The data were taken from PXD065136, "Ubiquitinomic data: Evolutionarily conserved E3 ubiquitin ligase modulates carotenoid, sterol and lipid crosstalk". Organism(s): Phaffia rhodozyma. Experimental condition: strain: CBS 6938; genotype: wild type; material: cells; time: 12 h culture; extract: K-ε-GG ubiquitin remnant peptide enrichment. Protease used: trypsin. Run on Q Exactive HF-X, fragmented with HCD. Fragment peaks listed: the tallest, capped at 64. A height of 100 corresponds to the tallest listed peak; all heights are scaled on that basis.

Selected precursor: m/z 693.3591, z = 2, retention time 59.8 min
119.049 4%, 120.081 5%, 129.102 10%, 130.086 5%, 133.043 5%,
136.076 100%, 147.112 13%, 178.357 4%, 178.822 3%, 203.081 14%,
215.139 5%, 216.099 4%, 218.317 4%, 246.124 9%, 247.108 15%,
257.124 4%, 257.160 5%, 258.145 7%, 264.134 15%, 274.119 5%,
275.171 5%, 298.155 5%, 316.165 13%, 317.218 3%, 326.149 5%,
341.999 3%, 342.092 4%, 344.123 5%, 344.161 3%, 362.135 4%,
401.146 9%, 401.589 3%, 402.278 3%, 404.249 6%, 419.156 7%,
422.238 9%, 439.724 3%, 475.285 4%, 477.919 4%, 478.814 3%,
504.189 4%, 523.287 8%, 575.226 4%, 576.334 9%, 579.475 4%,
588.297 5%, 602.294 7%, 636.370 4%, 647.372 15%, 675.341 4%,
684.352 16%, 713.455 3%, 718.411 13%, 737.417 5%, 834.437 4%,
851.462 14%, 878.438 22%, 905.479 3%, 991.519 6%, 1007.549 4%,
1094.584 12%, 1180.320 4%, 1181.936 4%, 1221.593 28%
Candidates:
1) QYSGVNTLTFQK | 99%
Chemical formula: C62H96N16O20 | Precursor error: +3.6 ppm | From protein: Histidine biosynthesis trifunctional protein (A0A0F7SME1) | Species: Phaffia rhodozyma | Neutral mass: 1384.704 Da
Peak annotations: 120.081: imm F, 129.102: y1-H2O, 130.086: y1-NH3, 136.076: imm Y, 147.112: y1, 215.139: internal-TL, 216.099: internal-NT, 257.160: y2-H2O, 258.145: y2-NH3, 264.134: a2, 274.119: b2-H2O, 275.171: y2, 362.135: b3-NH3, 419.156: b4-NH3, 422.238: y3, 523.287: y4, 636.370: y5, 684.352: prec-H2O++, 737.417: y6, 834.437: y7-NH3, 851.462: y7, 1007.549: y9, 1094.584: y10, 1221.593: b11-H2O